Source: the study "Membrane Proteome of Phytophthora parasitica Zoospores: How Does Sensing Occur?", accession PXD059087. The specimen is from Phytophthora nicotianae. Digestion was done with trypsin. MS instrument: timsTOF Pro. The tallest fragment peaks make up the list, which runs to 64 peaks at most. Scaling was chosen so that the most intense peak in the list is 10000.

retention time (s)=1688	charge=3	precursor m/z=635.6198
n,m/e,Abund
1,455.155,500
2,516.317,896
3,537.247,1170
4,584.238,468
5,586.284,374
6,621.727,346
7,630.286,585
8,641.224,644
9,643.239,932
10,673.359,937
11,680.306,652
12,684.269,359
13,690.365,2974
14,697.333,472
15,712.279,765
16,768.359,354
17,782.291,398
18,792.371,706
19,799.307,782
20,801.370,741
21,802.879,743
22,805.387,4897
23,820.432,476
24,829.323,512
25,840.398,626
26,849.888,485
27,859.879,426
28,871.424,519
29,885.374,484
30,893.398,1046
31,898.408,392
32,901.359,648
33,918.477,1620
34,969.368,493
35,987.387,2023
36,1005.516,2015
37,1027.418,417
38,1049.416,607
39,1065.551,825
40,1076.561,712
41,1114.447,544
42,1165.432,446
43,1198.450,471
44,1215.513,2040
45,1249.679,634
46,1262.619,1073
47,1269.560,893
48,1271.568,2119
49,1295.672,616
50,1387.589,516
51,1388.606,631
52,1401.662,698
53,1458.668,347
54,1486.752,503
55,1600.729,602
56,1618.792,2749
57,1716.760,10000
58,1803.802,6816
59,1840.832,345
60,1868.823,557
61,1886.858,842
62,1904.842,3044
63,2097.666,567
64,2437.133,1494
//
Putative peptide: TSDDSHWASLDC(pam)ELVR
Confidence: 90%
Next best: none found
Mods: propionamide on C12
Formula: C79H121N23O30S
Theoretical neutral mass: 1903.8370 Da
Intensity explained: 55%
Cleavages seen: 10 of 15
Order taken from the database: D4-H6, E13-R16
Interpreted peaks:
- 455.155: int DDSH
- 516.317: y4
- 643.239: b6
- 690.365: y5
- 792.371: y13-H2O++
- 801.370: y13++
- 805.387: y6
- 829.323: b7
- 849.888: y14-H2O++
- 893.398: y15-H2O++
- 918.477: y7
- 969.368: b9-H2O
- 987.387: b9
- 1005.516: y8
- 1076.561: y9
- 1215.513: b11
- 1262.619: y10
- 1716.760: y14
- 1803.802: y15